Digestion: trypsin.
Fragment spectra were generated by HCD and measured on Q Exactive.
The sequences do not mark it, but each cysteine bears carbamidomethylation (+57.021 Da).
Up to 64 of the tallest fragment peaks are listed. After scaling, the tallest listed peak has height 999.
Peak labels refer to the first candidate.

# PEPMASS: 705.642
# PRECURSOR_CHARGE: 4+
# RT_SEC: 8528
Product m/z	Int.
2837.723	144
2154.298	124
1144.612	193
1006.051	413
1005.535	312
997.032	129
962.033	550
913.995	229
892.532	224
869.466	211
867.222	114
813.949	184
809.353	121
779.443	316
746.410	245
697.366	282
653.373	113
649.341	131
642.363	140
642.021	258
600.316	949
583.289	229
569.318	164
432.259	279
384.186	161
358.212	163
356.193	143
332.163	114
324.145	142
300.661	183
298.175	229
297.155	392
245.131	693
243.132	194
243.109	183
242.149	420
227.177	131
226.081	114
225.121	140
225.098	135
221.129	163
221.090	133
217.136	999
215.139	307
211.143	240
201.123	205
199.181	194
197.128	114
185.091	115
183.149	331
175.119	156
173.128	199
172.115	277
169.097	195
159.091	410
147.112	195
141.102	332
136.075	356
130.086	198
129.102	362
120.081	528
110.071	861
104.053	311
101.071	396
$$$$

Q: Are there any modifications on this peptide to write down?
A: None to report.

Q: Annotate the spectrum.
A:
147.112 y1 +K
432.259 y3 +WV
569.318 y4 +H
779.443 y6 +PI
892.532 y7 +L
1144.612 y9 +HD
813.949 y13 2+
962.033 y16 2+ +PAQ
1005.535 y17 2+ +S
245.131 b2 +ML
358.212 b3 +I
600.316 b5 +QN
697.366 b6 +P
129.102 y1-H2O
130.086 y1-NH3
869.466 y14-NH3 2+
997.032 y17-NH3 2+
583.289 b5-NH3
217.136 a2
141.102 int. PA-CO
169.097 int. PA
173.128 int. LS-CO
183.149 int. PL-CO
185.091 int. SP
201.123 int. LS
211.143 int. PL
242.149 int. IQ
243.109 int. QN
297.155 int. PAQ
298.175 int. PLS
324.145 int. HW
356.193 int. IQN
384.186 int. SPAQ
101.071 immonium Q
104.053 immonium M
110.071 immonium H
159.091 immonium W

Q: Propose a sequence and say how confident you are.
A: MLIQNPLSPAQLQQLHDLPIHWVK
Estimated confidence: very strong
Next best: nothing close

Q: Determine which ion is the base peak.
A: m/z 217.136 is a2: the first 2 residues (ML), charge 1+, minus CO.